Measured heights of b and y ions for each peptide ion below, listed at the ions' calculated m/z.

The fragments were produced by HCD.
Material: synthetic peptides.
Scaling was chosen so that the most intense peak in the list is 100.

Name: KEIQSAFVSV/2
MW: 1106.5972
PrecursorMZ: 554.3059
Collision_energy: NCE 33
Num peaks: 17
118.09 31 y1
205.12 100 y2
258.14 4 b2
293.66 1 b5^2
304.19 3 y3
329.18 5 b6^2
371.23 5 b3
402.72 1 b7^2
451.26 1 y4
495.77 2 b9^2
499.29 5 b4
522.29 1 y5
586.32 7 b5
657.36 39 b6
804.43 61 b7
903.49 26 b8
990.53 5 b9

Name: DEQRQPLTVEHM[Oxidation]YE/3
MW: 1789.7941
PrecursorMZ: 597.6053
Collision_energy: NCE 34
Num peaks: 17
148.06 28 y1
245.08 27 b2
311.12 5 y2
329.15 32 b5^2
377.68 20 b6^2
458.16 8 y3
484.74 6 b8^2
529.24 28 b4
595.22 17 y4
657.30 100 b5
667.33 9 b11^2
709.84 3 y11^2
724.26 9 y5
823.33 12 y6
867.43 11 b7
924.38 29 y7
968.48 4 b8

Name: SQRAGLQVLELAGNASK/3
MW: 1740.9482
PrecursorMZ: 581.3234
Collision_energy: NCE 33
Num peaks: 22
147.11 8 y1
234.14 20 y2
305.18 14 y3
307.17 3 b6^2
371.20 32 b7^2
372.20 7 b3
419.22 10 y4
420.74 38 b8^2
476.25 63 y5
500.26 9 b5
541.80 4 b10^2
547.28 80 y6
613.34 23 b6
660.37 65 y7
741.40 100 b7
789.41 78 y8
798.43 16 b16^2
840.47 85 b8
902.49 35 y9
953.55 13 b9
1001.56 10 y10
1082.60 26 b10